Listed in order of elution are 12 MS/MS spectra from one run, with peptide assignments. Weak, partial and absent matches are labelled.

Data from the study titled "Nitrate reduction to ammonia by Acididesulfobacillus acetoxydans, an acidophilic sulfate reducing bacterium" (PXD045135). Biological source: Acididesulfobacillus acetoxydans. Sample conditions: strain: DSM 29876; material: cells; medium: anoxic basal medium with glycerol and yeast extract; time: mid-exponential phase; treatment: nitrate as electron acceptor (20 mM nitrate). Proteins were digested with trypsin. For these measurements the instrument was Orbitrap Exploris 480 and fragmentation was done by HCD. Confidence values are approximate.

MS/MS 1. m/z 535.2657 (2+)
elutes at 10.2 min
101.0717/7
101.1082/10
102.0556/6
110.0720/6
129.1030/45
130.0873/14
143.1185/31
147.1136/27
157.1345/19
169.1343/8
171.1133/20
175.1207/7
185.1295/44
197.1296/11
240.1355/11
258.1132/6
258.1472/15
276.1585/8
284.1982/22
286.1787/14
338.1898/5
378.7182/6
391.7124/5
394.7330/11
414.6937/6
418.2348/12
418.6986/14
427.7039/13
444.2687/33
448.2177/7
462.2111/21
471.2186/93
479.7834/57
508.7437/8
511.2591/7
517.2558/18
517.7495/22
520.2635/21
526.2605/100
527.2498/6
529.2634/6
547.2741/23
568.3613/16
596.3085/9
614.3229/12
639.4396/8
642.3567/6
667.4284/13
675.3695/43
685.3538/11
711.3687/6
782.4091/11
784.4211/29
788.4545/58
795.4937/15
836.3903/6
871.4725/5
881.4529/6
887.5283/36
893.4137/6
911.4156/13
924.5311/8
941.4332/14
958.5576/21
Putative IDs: unassigned
Observed mass: 1068.517 Da

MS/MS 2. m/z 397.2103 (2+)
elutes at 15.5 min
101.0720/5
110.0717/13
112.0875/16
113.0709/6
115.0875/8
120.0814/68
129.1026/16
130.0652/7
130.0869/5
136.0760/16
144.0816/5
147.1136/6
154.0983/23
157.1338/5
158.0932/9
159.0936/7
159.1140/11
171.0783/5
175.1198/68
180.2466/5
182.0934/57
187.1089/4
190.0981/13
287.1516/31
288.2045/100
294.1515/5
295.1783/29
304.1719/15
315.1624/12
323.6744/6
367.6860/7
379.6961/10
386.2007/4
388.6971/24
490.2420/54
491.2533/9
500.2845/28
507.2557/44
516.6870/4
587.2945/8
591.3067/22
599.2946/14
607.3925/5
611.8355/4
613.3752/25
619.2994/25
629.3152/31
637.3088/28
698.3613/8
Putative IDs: none found
Observed mass: 792.406 Da

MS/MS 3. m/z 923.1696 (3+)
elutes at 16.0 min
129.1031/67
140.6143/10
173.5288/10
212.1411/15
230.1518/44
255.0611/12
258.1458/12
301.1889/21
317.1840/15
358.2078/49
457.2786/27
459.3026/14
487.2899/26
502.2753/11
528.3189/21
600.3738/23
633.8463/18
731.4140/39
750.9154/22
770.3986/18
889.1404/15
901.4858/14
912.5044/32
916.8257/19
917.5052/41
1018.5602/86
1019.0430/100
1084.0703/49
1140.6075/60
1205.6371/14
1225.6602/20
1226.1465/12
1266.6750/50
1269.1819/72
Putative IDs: unidentified
Observed mass: 2766.487 Da
A peptide near this m/z would explain some peaks: TKSGIIMPDTAKEKPQEGEVVAVGPGK, 3+, precursor 922.83. Ions: b_2 230.1518, y_3 301.1889, b_3 317.1840, y_4 358.2078, y_5 457.2786, b_5 487.2899, b_6 600.3738, b_7 731.4140, y_13 1266.6750

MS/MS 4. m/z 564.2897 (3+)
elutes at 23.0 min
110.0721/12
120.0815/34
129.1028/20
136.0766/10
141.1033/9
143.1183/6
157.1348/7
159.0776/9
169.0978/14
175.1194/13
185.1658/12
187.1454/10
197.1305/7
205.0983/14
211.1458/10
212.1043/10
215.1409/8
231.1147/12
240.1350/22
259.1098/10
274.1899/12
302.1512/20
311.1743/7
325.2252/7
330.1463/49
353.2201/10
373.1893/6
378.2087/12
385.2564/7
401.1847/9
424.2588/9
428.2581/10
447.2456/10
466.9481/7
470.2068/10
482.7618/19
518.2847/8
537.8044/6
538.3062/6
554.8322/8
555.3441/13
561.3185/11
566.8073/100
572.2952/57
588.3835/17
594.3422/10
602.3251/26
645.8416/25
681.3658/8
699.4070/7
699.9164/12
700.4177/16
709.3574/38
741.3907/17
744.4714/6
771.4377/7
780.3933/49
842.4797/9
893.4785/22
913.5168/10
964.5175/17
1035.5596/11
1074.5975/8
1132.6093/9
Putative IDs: not identified
Observed mass: 1689.847 Da

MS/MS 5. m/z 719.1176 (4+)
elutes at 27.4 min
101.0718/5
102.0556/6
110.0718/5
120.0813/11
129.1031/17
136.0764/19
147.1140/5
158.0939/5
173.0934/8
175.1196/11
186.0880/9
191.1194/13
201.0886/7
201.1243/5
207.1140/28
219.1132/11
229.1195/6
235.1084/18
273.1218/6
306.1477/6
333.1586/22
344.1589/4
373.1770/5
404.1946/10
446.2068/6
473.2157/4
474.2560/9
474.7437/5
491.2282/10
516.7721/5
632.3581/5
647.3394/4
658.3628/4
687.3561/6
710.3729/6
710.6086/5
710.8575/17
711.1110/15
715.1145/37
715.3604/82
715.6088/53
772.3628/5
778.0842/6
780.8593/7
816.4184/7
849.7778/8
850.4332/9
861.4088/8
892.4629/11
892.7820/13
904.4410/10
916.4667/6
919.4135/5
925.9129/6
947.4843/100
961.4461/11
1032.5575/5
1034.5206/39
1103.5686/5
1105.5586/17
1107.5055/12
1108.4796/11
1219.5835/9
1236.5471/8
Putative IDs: none found
Observed mass: 2872.441 Da

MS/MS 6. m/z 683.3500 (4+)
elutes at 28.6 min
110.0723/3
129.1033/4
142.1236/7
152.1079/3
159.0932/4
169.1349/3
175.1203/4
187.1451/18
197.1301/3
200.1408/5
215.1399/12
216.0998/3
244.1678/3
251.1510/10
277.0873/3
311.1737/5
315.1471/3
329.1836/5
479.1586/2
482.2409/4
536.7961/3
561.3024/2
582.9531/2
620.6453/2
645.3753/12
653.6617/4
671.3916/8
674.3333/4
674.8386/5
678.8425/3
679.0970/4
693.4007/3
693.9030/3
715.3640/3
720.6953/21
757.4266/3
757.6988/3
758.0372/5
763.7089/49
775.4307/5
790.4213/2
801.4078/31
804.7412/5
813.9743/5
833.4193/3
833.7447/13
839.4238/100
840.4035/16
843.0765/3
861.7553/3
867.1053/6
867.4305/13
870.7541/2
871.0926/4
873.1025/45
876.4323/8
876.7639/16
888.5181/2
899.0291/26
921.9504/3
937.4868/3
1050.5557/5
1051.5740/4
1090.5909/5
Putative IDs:
1. LTNLENSVIRNEQAVREEMSQNR - 90%
Mods: none | Calculated monoisotopic mass: 2729.3515 Da | Observed mass: 2729.371 Da
Peak identities: [(839.4238, "y_21+++"), (763.7089, "y_19+++"), (873.1025, "y_22+++"), (801.4078, "y_20+++"), (720.6953, "y_18+++"), (187.1451, "a_2"), (215.1399, "b_2"), (311.1737, "b_3-H2O"), (674.8386, "y_11++ 13C"), (329.1836, "b_3"), (674.3333, "y_11++"), (653.6617, "y_16+++"), (175.1203, "y_1"), (679.0970, "parent-NH3++++"), (678.8425, "parent-H2O++++"), (216.0998, "internal-TN"), (197.1301, "b_2-H2O"), (921.9504, "y_15-NH3++"), (582.9531, "y_14+++"), (620.6453, "y_15+++")]

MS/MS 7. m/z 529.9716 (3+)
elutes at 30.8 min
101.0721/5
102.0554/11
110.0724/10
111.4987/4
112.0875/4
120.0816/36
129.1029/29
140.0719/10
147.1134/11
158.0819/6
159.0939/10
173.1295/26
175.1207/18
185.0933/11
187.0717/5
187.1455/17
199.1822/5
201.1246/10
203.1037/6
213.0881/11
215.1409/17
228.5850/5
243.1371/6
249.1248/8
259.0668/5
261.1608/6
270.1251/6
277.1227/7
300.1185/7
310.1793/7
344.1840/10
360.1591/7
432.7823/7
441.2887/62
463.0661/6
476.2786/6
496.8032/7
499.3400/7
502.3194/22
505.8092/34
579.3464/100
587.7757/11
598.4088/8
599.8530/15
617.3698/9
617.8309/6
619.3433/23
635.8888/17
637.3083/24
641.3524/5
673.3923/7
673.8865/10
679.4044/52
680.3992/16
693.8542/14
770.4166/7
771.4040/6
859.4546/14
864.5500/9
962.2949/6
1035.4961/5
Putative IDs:
1. ETSLFEPNLLLRR - 98%
Mods: none | Calculated monoisotopic mass: 1586.8780 Da | Observed mass: 1586.893 Da
Peak identities: [(579.3464, "y_9++"), (441.2887, "y_7++"), (679.4044, "y_11++"), (120.0816, "imm. F"), (505.8092, "y_8++"), (173.1295, "internal-SL-CO"), (175.1207, "y_1"), (635.8888, "y_10++"), (213.0881, "b_2-H2O"), (102.0554, "a_1"), (201.1246, "internal-SL"), (864.5500, "y_7-NH3"), (496.8032, "y_8-H2O++"), (300.1185, "b_3-H2O"), (203.1037, "a_2"), (261.1608, "internal-LF"), (112.0875, "imm. R-NH3")]

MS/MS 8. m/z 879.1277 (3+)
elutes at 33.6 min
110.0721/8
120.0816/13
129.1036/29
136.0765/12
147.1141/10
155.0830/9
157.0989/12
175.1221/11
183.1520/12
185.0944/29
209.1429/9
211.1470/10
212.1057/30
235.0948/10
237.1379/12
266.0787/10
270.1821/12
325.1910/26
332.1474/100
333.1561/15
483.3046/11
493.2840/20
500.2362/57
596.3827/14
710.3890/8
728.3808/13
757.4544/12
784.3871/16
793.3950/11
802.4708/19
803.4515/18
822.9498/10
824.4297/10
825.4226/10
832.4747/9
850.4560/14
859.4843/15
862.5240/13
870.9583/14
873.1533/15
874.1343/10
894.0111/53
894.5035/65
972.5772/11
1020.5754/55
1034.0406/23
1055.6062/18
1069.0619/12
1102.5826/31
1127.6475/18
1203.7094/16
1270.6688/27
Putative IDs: no confident match
Observed mass: 2634.361 Da

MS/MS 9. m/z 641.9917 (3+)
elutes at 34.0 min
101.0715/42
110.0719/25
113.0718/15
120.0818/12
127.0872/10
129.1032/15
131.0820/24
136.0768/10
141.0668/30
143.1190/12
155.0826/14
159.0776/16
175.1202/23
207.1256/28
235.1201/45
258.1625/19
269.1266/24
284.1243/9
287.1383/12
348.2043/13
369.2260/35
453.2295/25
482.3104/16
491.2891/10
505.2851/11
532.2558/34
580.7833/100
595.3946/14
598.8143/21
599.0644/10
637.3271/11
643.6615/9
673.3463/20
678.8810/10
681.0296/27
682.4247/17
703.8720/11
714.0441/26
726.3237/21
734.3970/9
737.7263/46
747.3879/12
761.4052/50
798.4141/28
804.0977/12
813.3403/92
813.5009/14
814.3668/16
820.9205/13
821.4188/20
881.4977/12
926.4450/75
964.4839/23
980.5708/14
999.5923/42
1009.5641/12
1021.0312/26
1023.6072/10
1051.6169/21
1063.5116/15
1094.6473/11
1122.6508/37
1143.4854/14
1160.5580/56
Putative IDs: none found
Observed mass: 1922.953 Da

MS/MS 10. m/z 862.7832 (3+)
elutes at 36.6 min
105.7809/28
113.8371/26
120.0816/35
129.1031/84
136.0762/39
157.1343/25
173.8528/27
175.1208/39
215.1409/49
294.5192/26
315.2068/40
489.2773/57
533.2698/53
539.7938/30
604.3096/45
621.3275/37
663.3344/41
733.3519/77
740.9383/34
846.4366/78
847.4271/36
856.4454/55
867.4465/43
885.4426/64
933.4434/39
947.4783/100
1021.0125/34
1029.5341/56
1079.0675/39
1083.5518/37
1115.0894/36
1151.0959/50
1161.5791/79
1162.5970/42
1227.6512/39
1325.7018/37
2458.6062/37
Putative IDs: not identified
Observed mass: 2585.328 Da
A peptide near this m/z would explain some peaks: EILDSRGNPTIEVDVTLEDGSLGR, 3+, precursor 862.44. Ions: y_1 175.1208, y_5 489.2773, y_7 733.3519, y_8 846.4366, b_8 885.4426, y_9 947.4783, y_11 1161.5791

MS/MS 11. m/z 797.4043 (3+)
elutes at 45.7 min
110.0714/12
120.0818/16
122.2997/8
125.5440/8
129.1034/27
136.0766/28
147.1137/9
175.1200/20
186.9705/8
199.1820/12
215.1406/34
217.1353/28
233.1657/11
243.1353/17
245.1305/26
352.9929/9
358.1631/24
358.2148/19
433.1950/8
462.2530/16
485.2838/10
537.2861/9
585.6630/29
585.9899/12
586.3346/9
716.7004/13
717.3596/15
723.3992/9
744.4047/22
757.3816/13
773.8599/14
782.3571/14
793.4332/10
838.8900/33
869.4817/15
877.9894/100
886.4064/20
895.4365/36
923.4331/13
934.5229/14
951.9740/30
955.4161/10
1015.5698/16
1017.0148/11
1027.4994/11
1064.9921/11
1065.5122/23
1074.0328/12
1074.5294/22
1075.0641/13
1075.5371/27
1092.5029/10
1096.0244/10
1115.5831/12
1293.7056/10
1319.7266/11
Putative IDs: no peptide assigned
Observed mass: 2389.191 Da

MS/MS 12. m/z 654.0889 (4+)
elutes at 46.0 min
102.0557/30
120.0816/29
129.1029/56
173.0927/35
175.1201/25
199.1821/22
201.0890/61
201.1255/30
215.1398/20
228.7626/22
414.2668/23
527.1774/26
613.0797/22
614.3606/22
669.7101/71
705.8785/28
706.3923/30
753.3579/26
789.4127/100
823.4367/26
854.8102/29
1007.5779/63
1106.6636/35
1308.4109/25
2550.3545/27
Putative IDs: unknown
Observed mass: 2612.326 Da